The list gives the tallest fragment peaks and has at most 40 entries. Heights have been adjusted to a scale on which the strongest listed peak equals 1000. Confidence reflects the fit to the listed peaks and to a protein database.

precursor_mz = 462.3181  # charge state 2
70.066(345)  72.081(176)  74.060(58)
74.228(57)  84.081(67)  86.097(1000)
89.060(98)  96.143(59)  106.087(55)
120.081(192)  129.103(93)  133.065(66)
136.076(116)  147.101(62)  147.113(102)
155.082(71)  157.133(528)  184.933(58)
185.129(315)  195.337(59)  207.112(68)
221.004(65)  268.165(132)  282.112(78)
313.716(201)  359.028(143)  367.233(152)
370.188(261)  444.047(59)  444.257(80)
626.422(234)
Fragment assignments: y1 (147.113) | y6 (626.422) | y6++ (313.716) | b2 (185.129) | y1-H2O (129.103) | a2 (157.133) | internal-PG (155.082) | internal-LPG (268.165) | internal-PGIV (367.233) | immonium P (70.066) | immonium V (72.081) | immonium K-NH3 (84.081) | immonium L/I (86.097)
Peptide: AILPGIVLK
Confidence in the match: 85%
Modified residues: none
Chemical formula: C45H82N10O10
Error: +0.1 ppm
Bonds covered: 3 of 8
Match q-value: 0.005
Order taken from the database: A1-I2, P4-L8

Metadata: Digestion enzyme: trypsin. The measurements used Q Exactive as the mass spectrometer and HCD for fragmentation.